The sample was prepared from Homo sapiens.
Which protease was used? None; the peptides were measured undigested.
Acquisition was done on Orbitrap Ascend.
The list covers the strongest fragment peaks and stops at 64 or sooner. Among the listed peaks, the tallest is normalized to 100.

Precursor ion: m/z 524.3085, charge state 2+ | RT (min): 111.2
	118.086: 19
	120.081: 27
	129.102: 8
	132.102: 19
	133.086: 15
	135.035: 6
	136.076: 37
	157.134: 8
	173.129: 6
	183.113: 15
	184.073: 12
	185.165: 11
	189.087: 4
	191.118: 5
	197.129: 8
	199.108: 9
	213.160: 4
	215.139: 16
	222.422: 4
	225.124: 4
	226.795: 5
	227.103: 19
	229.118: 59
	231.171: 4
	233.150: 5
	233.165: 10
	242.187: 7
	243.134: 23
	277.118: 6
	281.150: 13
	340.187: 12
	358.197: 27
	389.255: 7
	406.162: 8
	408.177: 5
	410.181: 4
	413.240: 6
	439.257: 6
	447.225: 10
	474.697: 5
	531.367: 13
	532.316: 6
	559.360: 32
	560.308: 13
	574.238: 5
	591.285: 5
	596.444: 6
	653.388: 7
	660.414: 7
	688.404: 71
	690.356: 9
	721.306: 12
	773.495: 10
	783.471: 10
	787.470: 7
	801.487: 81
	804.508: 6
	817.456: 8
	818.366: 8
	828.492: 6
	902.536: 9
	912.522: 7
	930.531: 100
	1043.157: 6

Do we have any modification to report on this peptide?
No reportable modification.

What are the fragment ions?
y_1	118.086
b_2	242.187
b_3	389.255
b_5	559.360
b_6	688.404
b_7	801.487
b_8	930.531
y_2-H2O	229.118
b_7-H2O	783.471
b_8-H2O	912.522
a_5	531.367
a_6	660.414
a_7	773.495
a_8	902.536
int IE-CO	215.139
int IE-H2O	225.124
int IE	243.134
int GIEI	413.240
int FGIE	447.225
immonium F	120.081

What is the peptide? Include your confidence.
KLFGIEIEV
Est. probability: 0.99